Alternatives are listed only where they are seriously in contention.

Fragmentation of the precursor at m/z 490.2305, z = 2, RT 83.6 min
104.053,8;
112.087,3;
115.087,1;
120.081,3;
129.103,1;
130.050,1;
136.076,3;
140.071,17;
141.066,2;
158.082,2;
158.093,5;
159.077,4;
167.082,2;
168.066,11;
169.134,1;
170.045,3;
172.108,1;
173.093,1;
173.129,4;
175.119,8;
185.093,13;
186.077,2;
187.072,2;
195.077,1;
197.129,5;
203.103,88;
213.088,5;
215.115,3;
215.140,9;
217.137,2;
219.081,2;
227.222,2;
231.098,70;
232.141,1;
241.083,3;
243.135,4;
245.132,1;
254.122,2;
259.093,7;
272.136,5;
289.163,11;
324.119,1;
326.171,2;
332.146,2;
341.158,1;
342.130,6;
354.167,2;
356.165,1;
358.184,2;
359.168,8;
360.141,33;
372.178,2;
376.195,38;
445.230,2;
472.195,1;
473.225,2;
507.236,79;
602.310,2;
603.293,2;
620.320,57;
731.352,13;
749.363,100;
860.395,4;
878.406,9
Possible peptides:
1. TEEIMSGGR 99%
Mods: none | Formula: C38H66N12O16S | Bonds covered: 8 of 8 | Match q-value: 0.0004 | Measured neutral mass: 978.446 Da | Order not fixed by the main ion series: none
Assigned peaks: 104.053 [imm(M)], 112.087 [imm(R-NH3)], 158.093 [y_1-NH3+], 175.119 [y_1+], 203.103 [a_2+], 213.088 [b_2-H2O+], 215.115 [y_2-NH3+], 215.140 [EI-CO internal], 217.137 [IM-CO internal], 219.081 [MS internal], 231.098 [b_2+], 232.141 [y_2+], 241.083 [EE-H2O internal], 243.135 [EI internal], 245.132 [IM internal], 254.122 [y_5++], 259.093 [EE internal], 272.136 [y_3-NH3+], 289.163 [y_3+], 332.146 [a_3+], 342.130 [b_3-H2O+], 354.167 [EEI-H2O internal], 358.184 [y_4-H2O+], 359.168 [y_4-NH3+], 360.141 [b_3+], 372.178 [EEI internal], 376.195 [y_4+], 445.230 [a_4+], 473.225 [b_4+], 507.236 [y_5+], 602.310 [y_6-H2O+], 603.293 [y_6-NH3+], 620.320 [y_6+], 731.352 [y_7-H2O+], 749.363 [y_7+], 860.395 [y_8-H2O+], 878.406 [y_8+]

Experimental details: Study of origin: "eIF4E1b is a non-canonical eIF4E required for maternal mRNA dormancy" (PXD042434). The sample derives from Danio rerio. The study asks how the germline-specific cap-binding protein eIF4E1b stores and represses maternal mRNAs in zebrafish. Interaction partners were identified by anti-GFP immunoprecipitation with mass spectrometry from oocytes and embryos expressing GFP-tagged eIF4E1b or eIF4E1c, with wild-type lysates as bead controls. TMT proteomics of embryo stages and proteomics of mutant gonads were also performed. The digest was prepared with trypsin. Dissociation method: HCD.